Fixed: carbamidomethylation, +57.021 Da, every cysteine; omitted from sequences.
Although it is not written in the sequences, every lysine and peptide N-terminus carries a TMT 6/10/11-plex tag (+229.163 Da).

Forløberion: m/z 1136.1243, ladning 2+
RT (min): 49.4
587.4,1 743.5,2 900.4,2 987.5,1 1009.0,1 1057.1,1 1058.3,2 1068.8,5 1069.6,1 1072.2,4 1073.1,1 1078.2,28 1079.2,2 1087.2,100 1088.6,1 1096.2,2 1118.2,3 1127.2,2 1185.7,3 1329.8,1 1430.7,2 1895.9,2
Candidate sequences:
* KSS[+79.9663]TGSPTSPLNAEK (0.55)
* KS[+79.9663]STGSPTSPLNAEK (0.40)
Observed mass: 2270.234 Da
Assignments (best match): y6 = 900.4, y9 = 1185.7, y12 = 1430.7, b1 = 587.4, b14 = 1895.9, b3-H3PO4 = 743.5, precursor-H3PO4(2+) = 1087.2

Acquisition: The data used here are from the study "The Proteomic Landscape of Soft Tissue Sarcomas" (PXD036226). Source organism: Homo sapiens. Sample details: material: formalin-fixed paraffin-embedded tumour tissue; clinical group: soft tissue sarcoma; mixed: 10 sarcoma patient samples plus pooled reference; fraction: high-pH fraction 04. Proteins were cut into peptides with trypsin. Tandem mass spectra were obtained on Orbitrap Fusion Lumos by means of CID fragmentation. Expect fragment mass errors of up to 0.5 m/z.